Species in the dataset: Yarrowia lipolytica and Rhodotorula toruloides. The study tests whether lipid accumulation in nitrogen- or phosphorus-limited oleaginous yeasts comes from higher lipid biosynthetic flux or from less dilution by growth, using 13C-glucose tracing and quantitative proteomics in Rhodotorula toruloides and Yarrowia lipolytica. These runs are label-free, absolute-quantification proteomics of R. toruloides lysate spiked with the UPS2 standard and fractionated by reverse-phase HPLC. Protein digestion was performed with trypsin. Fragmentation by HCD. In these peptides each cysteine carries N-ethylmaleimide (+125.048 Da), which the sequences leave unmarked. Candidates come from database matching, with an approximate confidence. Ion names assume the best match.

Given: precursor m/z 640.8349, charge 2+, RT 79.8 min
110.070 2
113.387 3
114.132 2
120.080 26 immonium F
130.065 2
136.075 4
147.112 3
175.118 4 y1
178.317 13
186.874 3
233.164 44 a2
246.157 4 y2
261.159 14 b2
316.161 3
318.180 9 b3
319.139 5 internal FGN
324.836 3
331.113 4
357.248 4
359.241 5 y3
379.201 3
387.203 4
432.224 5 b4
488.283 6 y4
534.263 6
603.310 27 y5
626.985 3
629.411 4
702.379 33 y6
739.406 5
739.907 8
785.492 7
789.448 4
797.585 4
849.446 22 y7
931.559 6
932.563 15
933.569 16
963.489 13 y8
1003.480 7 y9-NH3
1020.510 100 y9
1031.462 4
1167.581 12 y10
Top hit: LFGNFVDELAR (secure, 99%)
Calculated monoisotopic mass: 1279.6561 Da
Precursor error: -0.7 ppm
Share of listed intensity explained: 71%
Cleavages seen: 10 of 10
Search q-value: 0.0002
Residues whose order the peaks leave open: none